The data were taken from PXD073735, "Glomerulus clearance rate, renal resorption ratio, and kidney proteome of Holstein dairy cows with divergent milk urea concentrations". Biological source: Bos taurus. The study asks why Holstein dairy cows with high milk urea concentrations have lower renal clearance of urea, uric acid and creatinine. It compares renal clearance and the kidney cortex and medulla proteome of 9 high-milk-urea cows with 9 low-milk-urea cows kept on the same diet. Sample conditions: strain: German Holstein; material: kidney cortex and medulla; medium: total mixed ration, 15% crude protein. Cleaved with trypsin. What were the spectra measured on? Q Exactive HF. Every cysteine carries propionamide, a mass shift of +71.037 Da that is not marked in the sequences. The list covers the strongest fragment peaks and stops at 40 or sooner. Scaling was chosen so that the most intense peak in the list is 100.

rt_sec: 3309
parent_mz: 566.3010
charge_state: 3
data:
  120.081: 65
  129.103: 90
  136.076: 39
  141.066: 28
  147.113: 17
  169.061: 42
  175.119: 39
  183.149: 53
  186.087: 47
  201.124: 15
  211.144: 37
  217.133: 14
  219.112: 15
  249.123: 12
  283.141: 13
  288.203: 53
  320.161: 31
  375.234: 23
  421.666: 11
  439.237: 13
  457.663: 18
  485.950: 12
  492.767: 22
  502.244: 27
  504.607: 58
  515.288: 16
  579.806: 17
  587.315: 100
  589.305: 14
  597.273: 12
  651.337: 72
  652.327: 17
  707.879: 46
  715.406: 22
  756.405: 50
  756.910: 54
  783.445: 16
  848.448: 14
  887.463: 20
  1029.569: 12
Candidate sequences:
1. ANPLE(+14.02)ENSLKPDSLR, 80%
2. ANPLEE(+14.02)NSLKPDSLR, 10%
Marked peaks, taking the likeliest candidate:
y5: 587.315
y11++: 651.337
y13+++: 504.607
y13++ isotope: 756.910
int PL-CO: 183.149
y2: 288.203
y13++: 756.405
b2: 186.087
y12++: 707.879
b2-NH3: 169.061
y1: 175.119
int PL: 211.144
y3: 375.234
y6: 715.406
y10++: 579.806
y9++: 515.288
int SL: 201.124
b3: 283.141
y9: 1029.569